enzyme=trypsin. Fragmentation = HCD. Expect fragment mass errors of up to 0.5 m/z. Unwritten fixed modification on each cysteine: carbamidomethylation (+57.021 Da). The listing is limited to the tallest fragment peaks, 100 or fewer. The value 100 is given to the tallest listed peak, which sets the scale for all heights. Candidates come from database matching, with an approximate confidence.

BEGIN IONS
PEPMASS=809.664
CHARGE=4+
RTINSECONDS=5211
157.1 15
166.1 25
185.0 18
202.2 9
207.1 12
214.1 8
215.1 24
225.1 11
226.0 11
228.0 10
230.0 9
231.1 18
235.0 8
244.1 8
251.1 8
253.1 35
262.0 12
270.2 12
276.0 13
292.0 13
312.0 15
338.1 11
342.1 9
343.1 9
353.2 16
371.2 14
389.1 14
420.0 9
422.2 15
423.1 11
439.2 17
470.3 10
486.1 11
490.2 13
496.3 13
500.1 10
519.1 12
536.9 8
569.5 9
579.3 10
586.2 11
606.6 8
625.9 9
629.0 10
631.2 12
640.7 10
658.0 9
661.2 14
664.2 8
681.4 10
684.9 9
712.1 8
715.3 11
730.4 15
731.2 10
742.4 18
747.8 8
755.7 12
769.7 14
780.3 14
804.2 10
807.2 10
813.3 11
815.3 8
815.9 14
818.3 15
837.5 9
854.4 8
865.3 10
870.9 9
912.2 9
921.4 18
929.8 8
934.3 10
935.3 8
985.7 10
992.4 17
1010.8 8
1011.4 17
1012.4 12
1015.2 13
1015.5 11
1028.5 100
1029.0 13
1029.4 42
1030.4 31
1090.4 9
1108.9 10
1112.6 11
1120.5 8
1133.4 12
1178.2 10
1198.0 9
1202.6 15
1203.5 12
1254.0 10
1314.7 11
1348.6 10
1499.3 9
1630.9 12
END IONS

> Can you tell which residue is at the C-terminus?
Arginine, written R.

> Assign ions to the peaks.
312.0 y(2) +HR, 818.3 y(6), 1028.5 y(8) +PI, 1630.9 y(13), 815.9 y(13)^2+, 865.3 y(14)^2+ +V, 929.8 y(15)^2+ +Q, 371.2 b(3) +ELQ, 631.2 b(5) +FL, 730.4 b(6) +V, 225.1 b(2)-H2O, 353.2 b(3)-H2O, 215.1 a(2), 343.1 a(3), 157.1 y(1)-H2O or y(2)^2+, 1011.4 y(8)-NH3 or y(16)^2+

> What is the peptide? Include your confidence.
* ELQFLVLENEYQVFVNNKPICQFAHR 99%

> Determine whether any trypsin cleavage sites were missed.
No, none.